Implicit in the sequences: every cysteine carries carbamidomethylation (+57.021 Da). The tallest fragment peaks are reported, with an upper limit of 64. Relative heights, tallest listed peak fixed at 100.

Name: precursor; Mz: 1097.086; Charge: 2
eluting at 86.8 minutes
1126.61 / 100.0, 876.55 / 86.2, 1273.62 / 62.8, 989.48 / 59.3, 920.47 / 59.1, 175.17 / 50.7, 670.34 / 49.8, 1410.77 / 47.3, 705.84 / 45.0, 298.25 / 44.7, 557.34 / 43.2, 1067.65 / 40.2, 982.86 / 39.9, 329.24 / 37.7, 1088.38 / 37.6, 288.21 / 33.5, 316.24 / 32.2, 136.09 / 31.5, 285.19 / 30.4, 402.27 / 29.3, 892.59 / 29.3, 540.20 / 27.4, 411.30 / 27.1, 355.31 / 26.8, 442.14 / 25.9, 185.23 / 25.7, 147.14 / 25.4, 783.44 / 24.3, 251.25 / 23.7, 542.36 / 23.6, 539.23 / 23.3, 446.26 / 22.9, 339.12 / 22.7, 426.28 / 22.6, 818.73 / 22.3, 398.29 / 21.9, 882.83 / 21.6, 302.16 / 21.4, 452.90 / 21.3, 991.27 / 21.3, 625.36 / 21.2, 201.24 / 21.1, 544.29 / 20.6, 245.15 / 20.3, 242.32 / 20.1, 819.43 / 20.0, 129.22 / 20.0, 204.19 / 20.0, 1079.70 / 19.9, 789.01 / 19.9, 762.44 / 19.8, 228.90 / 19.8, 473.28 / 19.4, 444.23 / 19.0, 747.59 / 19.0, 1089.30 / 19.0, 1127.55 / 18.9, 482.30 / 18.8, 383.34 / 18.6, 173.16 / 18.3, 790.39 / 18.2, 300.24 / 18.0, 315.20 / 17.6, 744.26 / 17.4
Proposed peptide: LDSLQLLHFHLGSQMANIR (99%)
Modified residues: none
Formula: C97H157N29O27S
Calculated mass: 2192.1524 Da
Bonds covered: 13 of 18
Residues the ladder does not order: L1-D2, L4-Q5, S13-M15, N17-I18
Interpreted peaks: 175.17 -> y1, 201.24 -> a2, 288.21 -> y2 or a3, 298.25 -> b3-18, 316.24 -> b3, 402.27 -> y3, 411.30 -> b4-18, 473.28 -> y4, 539.23 -> b5-18, 540.20 -> b5-17, 557.34 -> b5, 670.34 -> b6, 705.84 -> y12(2+), 762.44 -> y13(2+), 783.44 -> b7, 819.43 -> y7, 876.55 -> y8, 892.59 -> a8, 920.47 -> b8, 982.86 -> y17(2+), 989.48 -> y9, 1067.65 -> b9, 1088.38 -> parent-18(2+), 1126.61 -> y10, 1127.55 -> y10 13C, 1273.62 -> y11, 1410.77 -> y12

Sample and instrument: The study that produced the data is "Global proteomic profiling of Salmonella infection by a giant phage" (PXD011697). Sample: Salmonella phage SPN3US. The sample: material: cells; medium: M9CA medium with glucose. The protein sample was treated with trypsin for digestion. Measurements were performed with Orbitrap Fusion Lumos as the instrument. Fragment masses are of low resolution, good to about 0.5 m/z.